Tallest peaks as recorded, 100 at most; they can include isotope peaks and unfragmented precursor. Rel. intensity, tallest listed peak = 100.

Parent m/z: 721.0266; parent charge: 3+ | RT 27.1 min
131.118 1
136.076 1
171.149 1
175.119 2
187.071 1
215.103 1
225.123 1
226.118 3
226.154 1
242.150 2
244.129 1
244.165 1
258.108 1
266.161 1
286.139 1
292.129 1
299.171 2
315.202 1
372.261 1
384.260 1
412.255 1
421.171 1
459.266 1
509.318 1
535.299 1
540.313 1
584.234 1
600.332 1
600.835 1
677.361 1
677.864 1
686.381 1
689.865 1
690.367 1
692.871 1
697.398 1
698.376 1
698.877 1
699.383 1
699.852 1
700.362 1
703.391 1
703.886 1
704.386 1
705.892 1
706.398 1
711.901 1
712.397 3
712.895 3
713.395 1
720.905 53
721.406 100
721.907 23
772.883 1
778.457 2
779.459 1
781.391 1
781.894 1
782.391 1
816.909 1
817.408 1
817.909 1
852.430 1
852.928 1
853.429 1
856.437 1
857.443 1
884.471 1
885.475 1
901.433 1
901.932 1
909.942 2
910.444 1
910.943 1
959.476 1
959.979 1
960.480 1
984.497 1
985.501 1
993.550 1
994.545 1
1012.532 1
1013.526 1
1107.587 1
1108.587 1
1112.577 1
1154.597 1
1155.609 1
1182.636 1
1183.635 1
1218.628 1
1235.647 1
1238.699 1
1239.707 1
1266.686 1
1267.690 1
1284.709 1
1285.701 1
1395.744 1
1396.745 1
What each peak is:
* 136.076 = immonium Y
* 226.118 = b3-H2O
* 226.154 = y2-H2O
* 244.129 = b3
* 244.165 = y2
* 258.108 = DAA internal
* 286.139 = VDA internal
* 372.261 = y3
* 421.171 = DAAY internal
* 509.318 = y4
* 535.299 = PATHK internal
* 699.852 = y12++
* 772.883 = y13-NH3++
* 778.457 = y7
* 779.459 = y7 13C
* 781.391 = y13++
* 781.894 = y13++ 13C
* 782.391 = y13++ 13C2
* 816.909 = y14++
* 817.408 = y14++ 13C
* 817.909 = y14++ 13C2
* 852.430 = y15++
* 852.928 = y15++ 13C
* 853.429 = y15++ 13C2
* 901.433 = y16-NH3++
* 901.932 = y16-NH3++ 13C
* 909.942 = y16++
* 910.444 = y16++ 13C
* 910.943 = y16++ 13C2
* 993.550 = y9
* 994.545 = y9 13C
* 1107.587 = y10
* 1108.587 = y10 13C
* 1218.628 = y11-NH3
* 1235.647 = y11
Candidate: GSVVDAAYYQNSQPATHKPK [99%]
Formula: C95H145N27O31

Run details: The enzyme used for digestion was trypsin. The measurements were made on Orbitrap Fusion.